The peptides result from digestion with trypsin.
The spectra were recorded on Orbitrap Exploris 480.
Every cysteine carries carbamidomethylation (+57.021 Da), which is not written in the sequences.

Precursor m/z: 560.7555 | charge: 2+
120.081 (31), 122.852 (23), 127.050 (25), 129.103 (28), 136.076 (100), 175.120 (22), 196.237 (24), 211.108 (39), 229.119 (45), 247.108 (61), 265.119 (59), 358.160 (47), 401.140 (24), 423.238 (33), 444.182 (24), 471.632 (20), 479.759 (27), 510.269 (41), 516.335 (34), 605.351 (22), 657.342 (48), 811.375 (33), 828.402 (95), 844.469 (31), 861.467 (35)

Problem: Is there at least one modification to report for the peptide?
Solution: No reportable modification.

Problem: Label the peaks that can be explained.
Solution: [(175.12, "y1 +R"), (423.24, "y3 +FT"), (510.27, "y4 +S"), (657.34, "y5 +F"), (828.40, "y7 +GN"), (811.38, "y7-17"), (265.12, "a2"), (120.08, "Imm-F"), (136.08, "Imm-Y")]

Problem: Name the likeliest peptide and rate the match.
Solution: EYGNFSFTR (99%)

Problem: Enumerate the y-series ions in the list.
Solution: y1, y3, y4, y5 and y7.

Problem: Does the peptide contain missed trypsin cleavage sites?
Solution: Missed sites: 0.

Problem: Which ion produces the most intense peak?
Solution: The ion observed at m/z 136.076 is Imm-Y. It represents the immonium ion of tyrosine.